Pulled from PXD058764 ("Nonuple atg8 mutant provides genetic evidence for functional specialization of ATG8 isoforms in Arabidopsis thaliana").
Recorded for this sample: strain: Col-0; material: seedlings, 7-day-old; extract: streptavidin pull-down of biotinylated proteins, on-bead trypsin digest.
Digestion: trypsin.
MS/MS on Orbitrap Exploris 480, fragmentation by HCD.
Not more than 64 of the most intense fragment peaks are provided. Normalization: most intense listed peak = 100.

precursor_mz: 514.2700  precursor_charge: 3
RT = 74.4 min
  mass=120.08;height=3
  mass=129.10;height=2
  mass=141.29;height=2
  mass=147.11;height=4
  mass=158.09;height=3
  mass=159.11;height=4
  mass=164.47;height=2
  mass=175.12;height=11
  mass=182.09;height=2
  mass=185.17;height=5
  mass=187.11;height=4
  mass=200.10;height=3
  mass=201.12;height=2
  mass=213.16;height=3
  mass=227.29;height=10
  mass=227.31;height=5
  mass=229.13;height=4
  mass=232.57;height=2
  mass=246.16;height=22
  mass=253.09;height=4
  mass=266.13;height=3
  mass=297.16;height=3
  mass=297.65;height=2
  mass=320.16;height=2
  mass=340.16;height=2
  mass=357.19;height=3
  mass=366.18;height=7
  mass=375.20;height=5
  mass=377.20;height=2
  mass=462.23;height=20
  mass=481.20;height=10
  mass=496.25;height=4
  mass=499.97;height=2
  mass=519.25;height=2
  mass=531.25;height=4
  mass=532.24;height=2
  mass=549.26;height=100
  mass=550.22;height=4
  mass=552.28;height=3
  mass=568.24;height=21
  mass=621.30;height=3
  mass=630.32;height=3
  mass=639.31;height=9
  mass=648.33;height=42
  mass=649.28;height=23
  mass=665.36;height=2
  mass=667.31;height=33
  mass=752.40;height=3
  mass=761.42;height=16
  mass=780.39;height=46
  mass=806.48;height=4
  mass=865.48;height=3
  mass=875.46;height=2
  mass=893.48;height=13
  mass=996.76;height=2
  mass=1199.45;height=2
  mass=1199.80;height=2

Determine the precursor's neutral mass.
1539.788 Da; that is (m/z − 1.00728) times 3.

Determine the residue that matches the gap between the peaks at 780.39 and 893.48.
A residue mass of 113.08, that of leucine or isoleucine (L/I), matches the observed gap of 113.09.

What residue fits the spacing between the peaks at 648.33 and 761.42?
Here the gap is 113.09, a match for leucine or isoleucine (L/I) with its residue mass of 113.08.

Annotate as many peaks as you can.
175.12: y_1
246.16: y_2
375.20: y_3
462.23: y_4
549.26: y_5
648.33: y_6
761.42: y_7
366.18: b_3
481.20: b_4
568.24: b_5
667.31: b_6
780.39: b_7
893.48: b_8
158.09: y_1-NH3
229.13: y_2-NH3
357.19: y_3-H2O
531.25: y_5-H2O
532.24: y_5-NH3
266.13: y_5-H2O²⁺
630.32: y_6-H2O
550.22: b_5-H2O
875.46: b_8-H2O
201.12: a_2
639.31: a_6
752.40: a_7
865.48: a_8
159.11: internal SV-CO
185.17: internal VL-CO
187.11: internal SV
213.16: internal VL
253.09: internal HD

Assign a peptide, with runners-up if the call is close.
#1 DLHDSVLLVSSEAR (confident)

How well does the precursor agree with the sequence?
The error is -0.7 ppm, given a calculated m/z of 514.2704.

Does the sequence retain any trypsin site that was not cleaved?
No missed cleavages.

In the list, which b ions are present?
b3, b4, b5, b6, b7 and b8.

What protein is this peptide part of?
Lysine-specific demethylase JMJ30 (JMJ30, Q8RWR1), residues 121 to 134; number of other genes with the same peptide: 6.